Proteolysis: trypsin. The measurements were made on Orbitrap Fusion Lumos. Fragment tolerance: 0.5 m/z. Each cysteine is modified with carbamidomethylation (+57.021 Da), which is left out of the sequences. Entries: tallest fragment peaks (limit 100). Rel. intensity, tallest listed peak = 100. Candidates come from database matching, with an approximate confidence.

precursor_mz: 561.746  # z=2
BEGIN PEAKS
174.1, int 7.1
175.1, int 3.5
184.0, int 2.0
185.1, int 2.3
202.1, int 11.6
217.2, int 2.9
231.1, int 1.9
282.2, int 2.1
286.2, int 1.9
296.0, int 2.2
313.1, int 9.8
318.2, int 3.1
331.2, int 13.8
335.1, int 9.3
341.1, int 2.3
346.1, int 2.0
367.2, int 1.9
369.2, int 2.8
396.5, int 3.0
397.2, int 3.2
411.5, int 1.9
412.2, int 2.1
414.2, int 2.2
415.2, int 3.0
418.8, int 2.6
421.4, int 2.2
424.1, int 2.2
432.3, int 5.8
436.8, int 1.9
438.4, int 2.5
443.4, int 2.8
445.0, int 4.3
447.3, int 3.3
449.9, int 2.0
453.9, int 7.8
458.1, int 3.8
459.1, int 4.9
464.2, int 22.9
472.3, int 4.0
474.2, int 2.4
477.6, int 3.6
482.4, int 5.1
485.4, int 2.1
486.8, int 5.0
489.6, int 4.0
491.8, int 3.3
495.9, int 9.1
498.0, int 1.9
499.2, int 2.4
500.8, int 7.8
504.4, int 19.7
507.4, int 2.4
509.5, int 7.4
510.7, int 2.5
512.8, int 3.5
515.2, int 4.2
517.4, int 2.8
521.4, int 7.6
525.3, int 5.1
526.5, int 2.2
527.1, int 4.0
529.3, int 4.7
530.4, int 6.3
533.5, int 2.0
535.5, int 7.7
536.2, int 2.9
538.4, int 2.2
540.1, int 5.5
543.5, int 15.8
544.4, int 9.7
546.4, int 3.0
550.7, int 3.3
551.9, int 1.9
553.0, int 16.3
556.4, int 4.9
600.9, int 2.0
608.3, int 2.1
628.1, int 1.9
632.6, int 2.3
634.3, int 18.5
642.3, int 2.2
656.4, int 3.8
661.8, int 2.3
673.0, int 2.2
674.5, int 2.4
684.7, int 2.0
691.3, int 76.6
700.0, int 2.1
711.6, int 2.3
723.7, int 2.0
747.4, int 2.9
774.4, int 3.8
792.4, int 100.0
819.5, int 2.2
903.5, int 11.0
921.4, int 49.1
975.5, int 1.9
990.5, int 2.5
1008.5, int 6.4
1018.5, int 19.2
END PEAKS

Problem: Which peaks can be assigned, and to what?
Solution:
* 175.1 = y1 +R
* 335.1 = y2 +C
* 464.2 = y3 +E
* 634.3 = y5 +AV
* 691.3 = y6 +G
* 792.4 = y7 +T
* 921.4 = y8 +E
* 1008.5 = y9 +S
* 202.1 = b2 +NS
* 331.2 = b3 +E
* 774.4 = y7-H2O
* 903.5 = y8-H2O
* 990.5 = y9-H2O
* 495.9 = y9-H2O++
* 184.0 = b2-H2O
* 185.1 = b2-NH3
* 313.1 = b3-H2O
* 414.2 = b4-H2O
* 415.2 = b4-NH3
* 642.3 = b7-NH3
* 174.1 = a2
* 553.0 = precursor-H2O++

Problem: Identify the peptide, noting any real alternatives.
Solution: NSETGAVECR
Match probability: 99%